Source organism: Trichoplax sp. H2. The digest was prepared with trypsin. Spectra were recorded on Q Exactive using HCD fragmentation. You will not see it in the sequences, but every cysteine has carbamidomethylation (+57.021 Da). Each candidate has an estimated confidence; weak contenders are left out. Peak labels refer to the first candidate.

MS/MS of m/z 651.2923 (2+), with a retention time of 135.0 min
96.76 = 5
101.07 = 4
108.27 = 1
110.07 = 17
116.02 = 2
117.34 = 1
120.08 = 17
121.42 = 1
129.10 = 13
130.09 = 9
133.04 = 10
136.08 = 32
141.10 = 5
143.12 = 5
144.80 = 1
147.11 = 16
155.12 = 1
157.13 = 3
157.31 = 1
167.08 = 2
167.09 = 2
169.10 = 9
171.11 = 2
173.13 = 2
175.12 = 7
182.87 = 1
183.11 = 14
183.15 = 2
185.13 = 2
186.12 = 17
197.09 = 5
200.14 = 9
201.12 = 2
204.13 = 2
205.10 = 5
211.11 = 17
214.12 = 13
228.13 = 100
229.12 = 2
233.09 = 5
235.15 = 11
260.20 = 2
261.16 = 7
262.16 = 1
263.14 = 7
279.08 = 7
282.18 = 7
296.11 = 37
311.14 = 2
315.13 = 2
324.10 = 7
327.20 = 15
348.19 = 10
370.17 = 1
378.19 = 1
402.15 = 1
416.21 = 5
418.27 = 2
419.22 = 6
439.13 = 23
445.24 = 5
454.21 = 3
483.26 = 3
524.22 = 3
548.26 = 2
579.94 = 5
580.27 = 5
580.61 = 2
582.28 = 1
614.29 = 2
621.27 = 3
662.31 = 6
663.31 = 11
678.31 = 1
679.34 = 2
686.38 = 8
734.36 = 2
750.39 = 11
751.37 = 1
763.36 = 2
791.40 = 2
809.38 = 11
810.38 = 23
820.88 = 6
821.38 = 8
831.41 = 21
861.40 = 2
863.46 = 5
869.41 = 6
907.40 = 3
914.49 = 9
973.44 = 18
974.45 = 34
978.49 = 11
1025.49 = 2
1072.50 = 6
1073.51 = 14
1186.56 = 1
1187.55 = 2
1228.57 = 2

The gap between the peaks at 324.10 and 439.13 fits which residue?
It works out to 115.03, which fits aspartate (D) (residue mass 115.03).

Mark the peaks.
y1 +K (147.11), y2 +I (260.20), y4 +SA (418.27), y6 +NM(+15.99) (679.34), y7 +A (750.39), y8 +I (863.46), y9 +D (978.49), b2 +CY (324.10), b3 +D (439.13), y1-H2O (129.10), y1-NH3 (130.09), y7-CH4SO (686.38), y9-CH4SO (914.49), a1 (133.04), a2 (296.11), Y immonium (136.08)

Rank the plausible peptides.
CYDIANM(+15.99)SAIK
Reliability: fairly high
Lower-ranked matches: n/a
Probably mixed in: INVYFNEASGGK, charge 2, m/z 649.82; its peaks: y2 (204.13), b2 (228.13), y3 (261.16), b3 (327.20), y4 (348.19), y5 (419.22), y6 (548.26), y7 (662.31), y8 (809.38)